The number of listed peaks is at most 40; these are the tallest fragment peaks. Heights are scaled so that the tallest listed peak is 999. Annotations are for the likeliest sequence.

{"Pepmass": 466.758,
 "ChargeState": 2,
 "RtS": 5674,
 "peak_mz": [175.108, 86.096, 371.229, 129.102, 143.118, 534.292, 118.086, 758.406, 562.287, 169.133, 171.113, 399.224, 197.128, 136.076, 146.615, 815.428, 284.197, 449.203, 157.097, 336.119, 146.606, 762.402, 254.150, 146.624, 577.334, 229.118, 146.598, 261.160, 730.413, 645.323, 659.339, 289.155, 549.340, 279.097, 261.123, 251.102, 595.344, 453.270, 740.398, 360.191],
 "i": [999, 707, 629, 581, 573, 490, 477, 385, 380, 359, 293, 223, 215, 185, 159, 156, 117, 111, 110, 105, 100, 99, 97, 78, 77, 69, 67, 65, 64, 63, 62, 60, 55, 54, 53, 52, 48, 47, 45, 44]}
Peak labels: 86.096 -> L/I immonium, 118.086 -> y1, 136.076 -> Y immonium, 143.118 -> a2, 157.097 -> y2-18, 169.133 -> internal PV-28, 171.113 -> b2, 175.108 -> y2, 197.128 -> internal PV, 229.118 -> internal LD, 251.102 -> internal DY-28, 254.150 -> internal PVG, 261.123 -> internal YP, 279.097 -> internal DY, 284.197 -> b3, 360.191 -> internal YPV, 371.229 -> y4, 399.224 -> b4, 534.292 -> y5, 562.287 -> b5, 659.339 -> b6, 730.413 -> a7, 740.398 -> b7-18, 758.406 -> b7, 762.402 -> y7, 815.428 -> b8
Matches:
  GLLDYPVGV (0.99)
Molecular formula: C44H69N9O13; Backbone bonds with an ion: 7 of 8; Protein match: Storkhead-box protein 1 (STOX1, Q6ZVD7); Observed mass: 931.501 Da; Order not shown by the fragments: G1-L2

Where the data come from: Sample from Homo sapiens. Sample details: run type: fraction series; strain: SK-N-MC expressing HLA-A*02:01; material: cells; health: Ewing sarcoma; treatment: interferon gamma; dose: 100 IU/mL; time: 24 h; extract: HLA class I peptides (bb7.2 immunoprecipitation); fraction: 6. No protease step here; the peptides were measured undigested. Instrument: Orbitrap Fusion, HCD.